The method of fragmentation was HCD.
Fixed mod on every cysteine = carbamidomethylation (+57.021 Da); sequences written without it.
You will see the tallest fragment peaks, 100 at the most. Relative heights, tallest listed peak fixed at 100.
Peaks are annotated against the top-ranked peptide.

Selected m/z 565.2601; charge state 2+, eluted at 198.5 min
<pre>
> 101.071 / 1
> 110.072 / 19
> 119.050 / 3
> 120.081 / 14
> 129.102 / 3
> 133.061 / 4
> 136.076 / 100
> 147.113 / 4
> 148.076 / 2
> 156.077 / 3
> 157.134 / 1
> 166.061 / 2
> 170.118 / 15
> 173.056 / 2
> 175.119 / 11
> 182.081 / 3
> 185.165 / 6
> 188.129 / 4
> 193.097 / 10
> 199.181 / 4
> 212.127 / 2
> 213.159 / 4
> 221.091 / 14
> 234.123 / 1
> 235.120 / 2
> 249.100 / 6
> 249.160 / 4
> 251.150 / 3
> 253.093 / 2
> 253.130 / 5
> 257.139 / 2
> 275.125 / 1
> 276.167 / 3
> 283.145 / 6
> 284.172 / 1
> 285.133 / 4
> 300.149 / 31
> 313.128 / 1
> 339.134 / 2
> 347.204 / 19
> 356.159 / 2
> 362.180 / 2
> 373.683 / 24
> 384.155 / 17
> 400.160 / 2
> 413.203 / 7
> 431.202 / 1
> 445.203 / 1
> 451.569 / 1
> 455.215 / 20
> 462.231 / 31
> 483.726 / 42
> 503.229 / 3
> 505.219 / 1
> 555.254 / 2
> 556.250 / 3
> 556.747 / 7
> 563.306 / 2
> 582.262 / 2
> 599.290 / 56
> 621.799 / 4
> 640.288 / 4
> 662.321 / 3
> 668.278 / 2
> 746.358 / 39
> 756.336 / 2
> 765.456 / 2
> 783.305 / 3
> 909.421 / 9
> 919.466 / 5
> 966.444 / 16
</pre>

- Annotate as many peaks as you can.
  Imm-H 110.072
Imm-F 120.081
Imm-Y 136.076
y(1)+ 175.119
a(2)+ 193.097
b(2)+ 221.091
internal HD 253.093
internal FH-CO 257.139
y(2)+ 276.167
internal FH 285.133
y(5)++ 300.149
y(3)+ 347.204
a(3)+ 356.159
y(6)++ 373.683
b(3)+ 384.155
internal FHD 400.160
y(4)-NH3+ 445.203
y(7)++ 455.215
y(4)+ 462.231
y(8)++ 483.726
internal GYFH 505.219
parent-H2O++ 556.250
parent-NH3++ 556.747
y(5)-NH3+ 582.262
y(5)+ 599.290
a(5)+ 640.288
b(5)+ 668.278
y(6)+ 746.358
b(6)+ 783.305
y(7)+ 909.421
y(8)+ 966.444

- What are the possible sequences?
  1. YGYFHDATR 99%

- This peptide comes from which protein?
  Aurora kinase A (AURKA, O14965), residues 197 to 205.